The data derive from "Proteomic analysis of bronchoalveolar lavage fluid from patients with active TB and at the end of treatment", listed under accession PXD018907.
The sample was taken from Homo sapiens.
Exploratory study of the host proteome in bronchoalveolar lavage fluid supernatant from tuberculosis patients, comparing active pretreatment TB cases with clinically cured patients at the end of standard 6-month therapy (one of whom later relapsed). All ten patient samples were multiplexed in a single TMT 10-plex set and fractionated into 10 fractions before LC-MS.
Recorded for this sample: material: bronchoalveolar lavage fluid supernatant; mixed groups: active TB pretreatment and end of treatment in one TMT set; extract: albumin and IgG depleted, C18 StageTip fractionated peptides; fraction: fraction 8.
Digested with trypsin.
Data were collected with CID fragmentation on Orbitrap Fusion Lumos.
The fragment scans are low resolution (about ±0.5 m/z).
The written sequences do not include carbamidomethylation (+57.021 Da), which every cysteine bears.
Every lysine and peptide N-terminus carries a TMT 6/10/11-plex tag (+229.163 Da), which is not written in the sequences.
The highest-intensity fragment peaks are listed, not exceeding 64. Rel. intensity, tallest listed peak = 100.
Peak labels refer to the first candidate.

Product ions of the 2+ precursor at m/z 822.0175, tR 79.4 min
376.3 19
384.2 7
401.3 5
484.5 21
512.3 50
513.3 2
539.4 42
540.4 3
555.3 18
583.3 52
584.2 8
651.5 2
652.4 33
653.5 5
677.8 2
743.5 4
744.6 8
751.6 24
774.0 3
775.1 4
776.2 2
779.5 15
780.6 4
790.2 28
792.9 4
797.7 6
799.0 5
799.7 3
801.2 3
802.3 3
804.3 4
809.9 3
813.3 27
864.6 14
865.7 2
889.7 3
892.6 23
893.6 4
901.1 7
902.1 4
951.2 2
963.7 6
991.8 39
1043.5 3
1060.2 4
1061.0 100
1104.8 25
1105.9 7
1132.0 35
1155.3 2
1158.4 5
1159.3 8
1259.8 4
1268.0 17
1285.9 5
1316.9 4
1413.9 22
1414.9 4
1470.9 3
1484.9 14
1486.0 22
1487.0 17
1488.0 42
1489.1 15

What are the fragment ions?
- 583.3: b4
- 512.3: b3
- 539.4: y2
- 991.8: b8
- 1132.0: y8
- 652.4: y3
- 813.3: p-H2O++
- 1104.8: b9
- 751.6: y4
- 892.6: b7
- 376.3: y1
- 555.3: a4
- 1268.0: b10
- 779.5: b6
- 864.6: y5
- 584.2: b4 M+1
- 1105.9: b9 M+1
- 384.2: b2
- 653.5: y3 M+1
- 1316.9: y10
- 893.6: b7 M+1
- 780.6: b6 M+1
- 1259.8: y9
- 540.4: y2 M+1
- 865.7: y5 M+1
- 513.3: b3 M+1

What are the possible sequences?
{"PGQAPVLVIYK": "99%"}

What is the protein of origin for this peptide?
Immunoglobulin lambda variable 3-27 (IGLV3-27, P01718), residues 58 to 68 (shared; other genes: 1).

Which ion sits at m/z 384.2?
The peak at m/z 384.2 is assigned to b2, which represents the first 2 residues (PG), charge 1+.